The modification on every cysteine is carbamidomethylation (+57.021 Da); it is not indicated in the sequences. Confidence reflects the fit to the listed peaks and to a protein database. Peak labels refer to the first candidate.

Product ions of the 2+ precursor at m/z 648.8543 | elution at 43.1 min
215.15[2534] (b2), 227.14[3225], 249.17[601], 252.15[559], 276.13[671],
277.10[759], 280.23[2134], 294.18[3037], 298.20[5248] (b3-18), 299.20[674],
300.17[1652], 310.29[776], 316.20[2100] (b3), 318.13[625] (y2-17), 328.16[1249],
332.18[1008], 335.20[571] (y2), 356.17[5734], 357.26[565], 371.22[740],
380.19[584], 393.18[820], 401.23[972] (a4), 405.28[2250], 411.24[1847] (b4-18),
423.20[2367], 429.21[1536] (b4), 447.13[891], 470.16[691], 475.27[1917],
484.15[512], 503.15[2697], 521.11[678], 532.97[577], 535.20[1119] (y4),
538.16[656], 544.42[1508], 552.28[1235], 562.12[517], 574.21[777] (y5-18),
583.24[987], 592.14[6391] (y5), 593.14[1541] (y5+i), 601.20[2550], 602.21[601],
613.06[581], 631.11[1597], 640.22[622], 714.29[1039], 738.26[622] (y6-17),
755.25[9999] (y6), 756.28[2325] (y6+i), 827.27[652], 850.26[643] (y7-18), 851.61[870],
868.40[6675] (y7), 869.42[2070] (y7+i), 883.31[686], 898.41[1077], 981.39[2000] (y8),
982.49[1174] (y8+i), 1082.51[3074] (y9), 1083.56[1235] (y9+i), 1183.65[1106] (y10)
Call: ITTLLYGSLCR, high
Precursor mass error: +2.5 ppm; Bond coverage: 8 of 10; Species: Bacillus subtilis; Precursor neutral mass: 1295.694 Da; Order not shown by the fragments: S8-L9, C10-R11

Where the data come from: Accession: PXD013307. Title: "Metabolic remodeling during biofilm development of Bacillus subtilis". Organism: Bacillus subtilis subsp. subtilis NCIB 3610 = ATCC 6051 = DSM 10. Experimental condition: strain: NCIB 3610; material: pellicle biofilm cells; time: 28 h. The proteins were cleaved with trypsin. Frag. method: HCD. Expect fragment mass errors of up to 0.5 m/z.